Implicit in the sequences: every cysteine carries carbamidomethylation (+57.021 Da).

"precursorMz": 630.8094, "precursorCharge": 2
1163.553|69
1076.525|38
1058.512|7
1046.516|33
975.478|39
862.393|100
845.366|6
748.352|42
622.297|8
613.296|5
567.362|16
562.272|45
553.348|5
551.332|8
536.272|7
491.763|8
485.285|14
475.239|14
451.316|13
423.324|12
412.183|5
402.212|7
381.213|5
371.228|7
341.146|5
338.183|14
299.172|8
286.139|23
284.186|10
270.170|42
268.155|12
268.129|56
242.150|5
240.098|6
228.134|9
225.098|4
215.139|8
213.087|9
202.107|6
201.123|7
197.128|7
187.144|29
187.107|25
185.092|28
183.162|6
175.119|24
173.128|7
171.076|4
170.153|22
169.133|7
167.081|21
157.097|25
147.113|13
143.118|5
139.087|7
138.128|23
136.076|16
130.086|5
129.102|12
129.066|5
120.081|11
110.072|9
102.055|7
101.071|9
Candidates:
1) PSTINWSHYR (0.90)
Modifications: none
Matched intensity: 61%
Measured neutral mass: 1259.604 Da
Marked peaks:
1163.553|69 [y9+]
1076.525|38 [y8+]
1058.512|7 [y8-H2O+]
1046.516|33 [?]
975.478|39 [y7+]
862.393|100 [y6+]
845.366|6 [y6-NH3+]
748.352|42 [y5+]
622.297|8 [p-NH3++]
613.296|5 [?]
567.362|16 [?]
562.272|45 [y4+]
553.348|5 [?]
551.332|8 [?]
536.272|7 [?]
491.763|8 [?]
485.285|14 [?]
475.239|14 [y3+]
451.316|13 [?]
423.324|12 [?]
412.183|5 [?]
402.212|7 [?]
381.213|5 [b4-H2O+]
371.228|7 [?]
341.146|5 [?]
338.183|14 [y2+]
299.172|8 [?]
286.139|23 [b3+]
284.186|10 [?]
270.170|42 [?]
268.155|12 [?]
268.129|56 [b3-H2O+]
242.150|5 [?]
240.098|6 [?]
228.134|9 [int(IN)]
225.098|4 [int(SH)]
215.139|8 [int(TI)]
213.087|9 [?]
202.107|6 [?]
201.123|7 [?]
197.128|7 [int(TI-H2O)]
187.144|29 [int(TI-CO)]
187.107|25 [?]
185.092|28 [b2+]
183.162|6 [?]
175.119|24 [y1+]
173.128|7 [?]
171.076|4 [?]
170.153|22 [?]
169.133|7 [?]
167.081|21 [b2-H2O+]
157.097|25 [a2+]
147.113|13 [?]
143.118|5 [?]
139.087|7 [?]
138.128|23 [?]
136.076|16 [imm(Y)]
130.086|5 [?]
129.102|12 [?]
129.066|5 [?]
120.081|11 [?]
110.072|9 [imm(H)]
102.055|7 [?]
101.071|9 [?]

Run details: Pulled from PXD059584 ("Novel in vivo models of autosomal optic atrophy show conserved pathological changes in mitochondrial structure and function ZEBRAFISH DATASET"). This one is from Danio rerio. Sample details: material: larval heads. Protease for the digest: trypsin. Spectra were acquired on Q Exactive. Fragment peaks have been charge-reduced to 1+ wherever their charge could be determined.